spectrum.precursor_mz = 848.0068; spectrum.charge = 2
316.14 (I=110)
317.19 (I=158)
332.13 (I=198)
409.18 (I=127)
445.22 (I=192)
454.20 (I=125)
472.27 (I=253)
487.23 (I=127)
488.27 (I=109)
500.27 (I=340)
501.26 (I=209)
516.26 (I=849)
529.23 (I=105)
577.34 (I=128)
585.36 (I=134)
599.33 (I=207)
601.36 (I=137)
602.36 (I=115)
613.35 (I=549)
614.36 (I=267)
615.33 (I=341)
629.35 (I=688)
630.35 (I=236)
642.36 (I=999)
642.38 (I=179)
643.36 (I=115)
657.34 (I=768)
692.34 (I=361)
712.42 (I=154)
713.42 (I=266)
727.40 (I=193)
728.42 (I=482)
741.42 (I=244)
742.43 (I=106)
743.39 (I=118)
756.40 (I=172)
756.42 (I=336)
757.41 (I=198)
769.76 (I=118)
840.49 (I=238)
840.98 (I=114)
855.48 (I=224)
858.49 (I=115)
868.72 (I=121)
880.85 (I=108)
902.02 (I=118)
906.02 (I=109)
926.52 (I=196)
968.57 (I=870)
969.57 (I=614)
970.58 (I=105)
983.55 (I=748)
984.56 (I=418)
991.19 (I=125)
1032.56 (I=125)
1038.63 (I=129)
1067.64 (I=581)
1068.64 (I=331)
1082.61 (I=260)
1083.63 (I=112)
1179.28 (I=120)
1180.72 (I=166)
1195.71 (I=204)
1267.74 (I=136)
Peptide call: LAMLAIVGAVVPDIQGK
How sure: fairly confident
Also possible: none
Modified residues: none
Formula: C77H135N19O21S
Calculated monoisotopic mass: 1693.9801 Da
Intensity explained: 37%
Bonds covered: 10 of 16
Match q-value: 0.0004
Protein match: Chloroplast light-harvesting complex I protein (Lhca7, A8HPD3)
Measured neutral mass: 1693.999 Da
Peak labels: 316.14 [b3+]; 332.13 [y3+]; 445.22 [y4+]; 472.27 [a5+]; 500.27 [b5+]; 585.36 [a6+]; 613.35 [b6+]; 614.36 [b6+ isotope]; 657.34 [y6+]; 712.42 [b7+]; 741.42 [a8+]; 756.42 [y7+]; 757.41 [y7+ isotope]; 840.49 [b9+]; 855.48 [y8+]; 926.52 [y9+]; 983.55 [y10+]; 984.56 [y10+ isotope]; 1038.63 [b11+]; 1082.61 [y11+]; 1083.63 [y11+ isotope]; 1195.71 [y12+]

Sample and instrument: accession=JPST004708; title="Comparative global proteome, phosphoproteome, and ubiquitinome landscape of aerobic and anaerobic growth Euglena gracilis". The sample analysed here came from Euglena gracilis. Experimental condition: strain: NIES-48; material: cells; treatment: aerobic; medium: nitrogen-free modified Cramer-Myers medium pH 3.5; extract: K-epsilon-GG ubiquitin remnant peptide enrichment; method: timsTOF HT, 60 min gradient, DDA. The protease here was trypsin. MS2 resolution: low (0.5 m/z tolerance).